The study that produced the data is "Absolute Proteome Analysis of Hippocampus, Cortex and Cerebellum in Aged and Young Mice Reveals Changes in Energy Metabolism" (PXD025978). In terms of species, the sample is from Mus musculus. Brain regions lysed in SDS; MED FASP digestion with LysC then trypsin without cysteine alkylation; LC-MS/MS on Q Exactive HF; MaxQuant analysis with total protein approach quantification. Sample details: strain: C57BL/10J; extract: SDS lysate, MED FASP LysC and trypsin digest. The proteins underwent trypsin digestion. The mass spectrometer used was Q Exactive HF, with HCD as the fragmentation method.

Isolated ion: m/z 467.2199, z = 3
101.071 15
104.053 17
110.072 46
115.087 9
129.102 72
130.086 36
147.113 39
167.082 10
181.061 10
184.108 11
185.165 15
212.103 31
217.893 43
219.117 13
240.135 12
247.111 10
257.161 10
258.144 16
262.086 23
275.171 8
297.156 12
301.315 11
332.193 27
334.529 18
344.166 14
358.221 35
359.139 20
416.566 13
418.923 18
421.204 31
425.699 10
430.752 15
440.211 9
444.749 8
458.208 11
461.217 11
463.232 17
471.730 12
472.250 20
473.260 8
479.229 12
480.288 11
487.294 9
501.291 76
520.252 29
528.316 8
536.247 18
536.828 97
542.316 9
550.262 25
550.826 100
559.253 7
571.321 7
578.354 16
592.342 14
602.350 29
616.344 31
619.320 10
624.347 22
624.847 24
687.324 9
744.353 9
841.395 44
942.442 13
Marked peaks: 101.071 imm Q | 104.053 imm M | 110.072 imm H | 129.102 y1-H2O | 130.086 y1-NH3 | 147.113 y1 | 184.108 a2 | 212.103 b2 | 257.161 y2-H2O | 258.144 y2-NH3 | 275.171 y2 | 344.166 y6^2 | 359.139 b3 | 421.204 y8^2 | 425.699 b8^2 | 458.208 b4 | 461.217 b9^2 | 471.730 y9^2 | 479.229 y4 | 550.262 y5 | 559.253 b5 | 687.324 y6 | 744.353 y7 | 841.395 y8 | 942.442 y9
Likeliest peptide: PNM(ox)VTPGHACTQK, 99%
Modifications: oxidation on M3 | Calculated monoisotopic mass: 1398.6384 Da | Precursor mass error: -0.4 ppm | Intensity explained: 38% | Measured neutral mass: 1398.638 Da | Residues the ladder does not order: P1-N2, C10-T11